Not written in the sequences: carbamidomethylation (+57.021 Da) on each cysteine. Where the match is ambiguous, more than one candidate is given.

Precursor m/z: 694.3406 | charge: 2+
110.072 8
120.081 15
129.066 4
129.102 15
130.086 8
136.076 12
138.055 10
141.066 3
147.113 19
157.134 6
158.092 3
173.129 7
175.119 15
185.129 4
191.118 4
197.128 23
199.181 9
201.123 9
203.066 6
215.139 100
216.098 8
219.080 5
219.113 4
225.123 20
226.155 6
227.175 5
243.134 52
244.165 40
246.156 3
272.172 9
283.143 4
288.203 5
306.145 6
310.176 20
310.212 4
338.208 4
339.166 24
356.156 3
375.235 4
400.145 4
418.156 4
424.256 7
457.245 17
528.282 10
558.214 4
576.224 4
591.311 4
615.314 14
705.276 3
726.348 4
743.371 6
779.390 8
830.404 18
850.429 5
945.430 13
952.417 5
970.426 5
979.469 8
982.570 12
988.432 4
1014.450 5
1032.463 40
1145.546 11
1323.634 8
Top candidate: ELISDSQSAFYK 99%
PTMs: none; Intensity explained: 64%; Cleavages seen: 10 of 11; From protein: Polypeptide N-acetylgalactosaminyltransferase (LOC118264973, A0A9R0CYB3); Organism: Spodoptera frugiperda; Measured neutral mass: 1386.667 Da; Residues whose order the peaks leave open: E1-L2
Explained peaks: [(215.139, "a2"), (243.134, "b2"), (1032.463, "y9"), (310.176, "y2"), (225.123, "b2-H2O"), (147.113, "y1"), (830.404, "y7"), (457.245, "y3"), (120.081, "imm F"), (129.102, "y1-H2O"), (615.314, "y5"), (945.430, "y8"), (136.076, "imm Y"), (1145.546, "y10"), (528.282, "y4"), (199.181, "int LI-CO"), (201.123, "int IS"), (130.086, "y1-NH3"), (216.098, "int SQ"), (173.129, "int IS-CO"), (203.066, "int SD"), (743.371, "y6"), (306.145, "int SAF"), (227.175, "int LI"), (1014.450, "y9-H2O"), (726.348, "y6-NH3"), (219.113, "int AF"), (338.208, "b3-H2O"), (418.156, "int SDSQ"), (191.118, "int AF-CO")]

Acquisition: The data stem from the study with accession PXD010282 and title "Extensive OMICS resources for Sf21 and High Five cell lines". The study covers Spodoptera frugiperda and Trichoplusia ni. Enzyme used for proteolysis: trypsin. Fragments with a clear isotope pattern were recalculated as singly charged ions.